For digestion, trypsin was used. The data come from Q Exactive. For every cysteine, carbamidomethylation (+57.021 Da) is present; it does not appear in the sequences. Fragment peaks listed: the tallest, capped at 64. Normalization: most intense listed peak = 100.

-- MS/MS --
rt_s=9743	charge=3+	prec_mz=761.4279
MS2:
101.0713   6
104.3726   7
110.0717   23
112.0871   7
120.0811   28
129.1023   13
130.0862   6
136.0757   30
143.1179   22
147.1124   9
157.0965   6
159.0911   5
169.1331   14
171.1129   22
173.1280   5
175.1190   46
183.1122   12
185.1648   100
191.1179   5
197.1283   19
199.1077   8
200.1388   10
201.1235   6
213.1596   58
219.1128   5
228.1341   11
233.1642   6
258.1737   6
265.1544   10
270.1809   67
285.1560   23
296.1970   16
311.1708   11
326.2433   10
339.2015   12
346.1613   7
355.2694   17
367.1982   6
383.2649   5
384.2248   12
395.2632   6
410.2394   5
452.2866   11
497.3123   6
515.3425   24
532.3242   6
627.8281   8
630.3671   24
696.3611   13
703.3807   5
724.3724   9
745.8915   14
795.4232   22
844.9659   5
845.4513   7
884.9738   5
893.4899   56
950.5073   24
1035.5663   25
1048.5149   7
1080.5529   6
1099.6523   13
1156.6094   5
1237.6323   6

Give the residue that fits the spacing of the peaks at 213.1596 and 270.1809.
Spacing 57.0213 -> glycine (G), residue mass 57.0215.

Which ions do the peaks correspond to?
m/z 101.07: Imm-Q
m/z 110.07: Imm-H
m/z 112.09: Imm-R-NH3
m/z 129.10: internal VG-CO
m/z 143.12: internal GL-CO
m/z 157.10: internal VG
m/z 169.13: internal PV-CO
m/z 171.11: internal GL
m/z 175.12: y1
m/z 185.16: a2
m/z 197.13: internal PV
m/z 200.14: internal LN-CO
m/z 213.16: b2
m/z 228.13: internal LN
m/z 258.17: y4^2
m/z 270.18: b3
m/z 285.16: internal GLN
m/z 296.20: internal PVV
m/z 311.17: internal NPV
m/z 339.20: internal PQI
m/z 355.27: a4
m/z 383.26: b4
m/z 384.22: internal VGLN
m/z 395.26: internal PVVV
m/z 410.24: internal NPVV
m/z 497.31: b5
m/z 515.34: y4
m/z 532.32: internal PVVVH
m/z 627.83: y12^2
m/z 630.37: y5
m/z 696.36: y13^2
m/z 745.89: y14^2
m/z 795.42: y15^2
m/z 844.97: y16^2
m/z 884.97: y17-NH3^2
m/z 893.49: y17^2
m/z 950.51: y18^2
m/z 1035.57: y20^2
m/z 1237.63: y12-NH3

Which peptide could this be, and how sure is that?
{"LVGLNPVVVHGGGPQIDDALRR": 0.99}

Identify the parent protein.
Acetylglutamate kinase (argB, Q7WEW1), residues 62 to 83.

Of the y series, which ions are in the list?
y1, y4, y5, y12, y13, y14, y15, y16, y17, y18 and y20.

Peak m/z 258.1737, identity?
m/z 258.1737 is labelled y4^2, which refers to the last 4 residues (ALRR), charge 2+.